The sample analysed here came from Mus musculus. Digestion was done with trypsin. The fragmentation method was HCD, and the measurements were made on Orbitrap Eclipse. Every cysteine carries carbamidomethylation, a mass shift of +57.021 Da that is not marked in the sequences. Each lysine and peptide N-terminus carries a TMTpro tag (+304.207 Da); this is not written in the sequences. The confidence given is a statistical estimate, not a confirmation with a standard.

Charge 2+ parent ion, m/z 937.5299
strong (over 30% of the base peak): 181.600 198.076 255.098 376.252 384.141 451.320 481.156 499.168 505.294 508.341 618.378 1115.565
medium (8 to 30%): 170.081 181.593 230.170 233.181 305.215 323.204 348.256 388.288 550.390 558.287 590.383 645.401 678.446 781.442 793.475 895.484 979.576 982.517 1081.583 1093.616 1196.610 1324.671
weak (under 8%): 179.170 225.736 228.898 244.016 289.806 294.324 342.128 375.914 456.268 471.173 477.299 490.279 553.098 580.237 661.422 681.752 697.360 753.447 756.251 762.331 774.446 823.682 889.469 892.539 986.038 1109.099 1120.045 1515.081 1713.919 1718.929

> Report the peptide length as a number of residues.
The peptide has 11 residues.

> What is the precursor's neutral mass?
1873.045 Da, the result of (m/z minus 1.00728) times 2.

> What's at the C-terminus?
It is lysine (K).

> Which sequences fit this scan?
AEIYNSVDQVK
Reliability: very high, 99%
Other possibilities: -

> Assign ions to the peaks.
305.215 tag ion; 348.256 a1; 376.252 b1; 451.320 y1; 477.299 a2; 505.294 b2; 550.390 y2; 590.383 a3; 618.378 b3; 661.422 y3-NH3; 678.446 y3; 753.447 a4; 781.442 b4; 793.475 y4; 892.539 y5; 895.484 b5; 979.576 y6; 982.517 b6; 1081.583 b7; 1093.616 y7; 1196.610 b8; 1324.671 b9

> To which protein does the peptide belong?
17-beta-hydroxysteroid dehydrogenase 13 (Hsd17b13, Q8VCR2), residues 98 to 108.

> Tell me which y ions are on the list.
y1, y2, y3, y4, y5, y6 and y7.

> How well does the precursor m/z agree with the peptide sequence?
+0.5 ppm, based on a calculated m/z of 937.5294.

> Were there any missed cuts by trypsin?
Zero.